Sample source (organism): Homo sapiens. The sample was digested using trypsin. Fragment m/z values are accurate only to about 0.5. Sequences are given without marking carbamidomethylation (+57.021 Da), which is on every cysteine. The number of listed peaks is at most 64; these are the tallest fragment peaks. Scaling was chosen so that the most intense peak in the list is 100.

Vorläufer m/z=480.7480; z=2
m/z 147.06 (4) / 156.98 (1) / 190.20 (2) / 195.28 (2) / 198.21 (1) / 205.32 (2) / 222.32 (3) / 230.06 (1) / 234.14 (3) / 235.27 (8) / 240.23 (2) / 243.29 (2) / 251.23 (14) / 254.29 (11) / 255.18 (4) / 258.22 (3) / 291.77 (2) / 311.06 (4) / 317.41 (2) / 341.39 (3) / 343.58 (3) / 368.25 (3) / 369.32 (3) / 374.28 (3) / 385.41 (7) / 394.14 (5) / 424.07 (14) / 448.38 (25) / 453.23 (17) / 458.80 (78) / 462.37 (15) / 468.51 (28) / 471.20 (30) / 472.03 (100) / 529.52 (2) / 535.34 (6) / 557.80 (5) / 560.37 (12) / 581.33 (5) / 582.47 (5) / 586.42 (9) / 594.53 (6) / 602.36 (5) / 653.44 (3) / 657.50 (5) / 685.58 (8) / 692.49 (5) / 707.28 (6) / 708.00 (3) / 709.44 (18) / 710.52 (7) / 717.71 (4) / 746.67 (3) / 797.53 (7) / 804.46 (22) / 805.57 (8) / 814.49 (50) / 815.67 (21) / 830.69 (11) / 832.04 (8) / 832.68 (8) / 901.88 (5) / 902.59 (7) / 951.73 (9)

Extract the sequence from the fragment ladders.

Since the precursor at m/z 480.7480 has charge 2+, its neutral mass is 959.481 Da.

b series, N-terminal residue first, counted from a proton (1.007):
b2 254.29: +253.28 = possibly P + R (order not shown)
b? 368.25: +113.96 = maybe N, or G + G
b? 586.42: +218.17 = possibly A + F, or A + M(+15.99), or M + S (order not shown)
b? 685.58: +99.16 = V
b? 814.49: +128.91 = E
MH+ minus water minus the last b ion: 127.99 = K/Q

Sequence with mass gaps: [253.28 Da][113.96 Da][218.17 Da]VE(K/Q).

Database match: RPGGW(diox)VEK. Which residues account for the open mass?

253.28 = RP (calculated 253.154)
113.96 = GG (calculated 114.043)
218.17 = W(diox) (calculated 218.069)
Calculated mass 959.482 Da; observed 959.481 Da.

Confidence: 90%
Identified fragments: y7 804.46 | b2 254.29 | b4 368.25 | b5 586.42 | b6 685.58 | b7 814.49 | y2-H2O 258.22 | b7-NH3 797.53 | a6 657.50 | precursor-H2O 2+ 472.03 | y7 isotope 805.57 | b7 isotope 815.67